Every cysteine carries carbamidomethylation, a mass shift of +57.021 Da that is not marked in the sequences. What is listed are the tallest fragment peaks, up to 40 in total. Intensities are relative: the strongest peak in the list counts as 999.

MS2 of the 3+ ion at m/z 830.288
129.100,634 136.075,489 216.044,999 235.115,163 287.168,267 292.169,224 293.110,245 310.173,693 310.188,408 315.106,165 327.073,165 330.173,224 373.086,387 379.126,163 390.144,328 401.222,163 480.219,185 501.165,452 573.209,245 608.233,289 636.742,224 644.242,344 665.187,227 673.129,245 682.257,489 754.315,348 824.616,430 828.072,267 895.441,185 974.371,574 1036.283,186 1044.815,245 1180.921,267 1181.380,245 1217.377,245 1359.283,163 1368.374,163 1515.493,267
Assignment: KASNKY(ph)GEY(ph)AY(ph)YEY(ph)EYK
Conf.: very low, 35%
Alternative assignments: KASNKY(ph)GEY(ph)AY(ph)YEYEY(ph)K [very low, 15%]; KASNKY(ph)GEY(ph)AYY(ph)EY(ph)EYK [very low, 5%]
The doubt is over which residue is modified.
Measured neutral mass: 2487.842 Da
Fragment matches, taking the likeliest candidate:
* 136.075 = immonium Y
* 287.168 = b3
* 310.173 = y2
* 330.173 = SNK internal
* 401.222 = b4
* 636.742 = b10^2
* 665.187 = YEY(ph)E internal
* 673.129 = Y(ph)GEY(ph) internal
* 682.257 = y4
* 754.315 = b6-H2O
* 824.616 = precursor-NH3^3
* 974.371 = y6
* 1044.815 = y13^2
* 1217.377 = y7
* 1515.493 = b11

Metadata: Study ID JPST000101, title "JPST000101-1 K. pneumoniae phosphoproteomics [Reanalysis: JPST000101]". The sample was obtained from Klebsiella pneumoniae. Sample details: extract: phosphopeptide enrichment. The sample was digested using trypsin. Instrument of acquisition: TripleTOF 5600.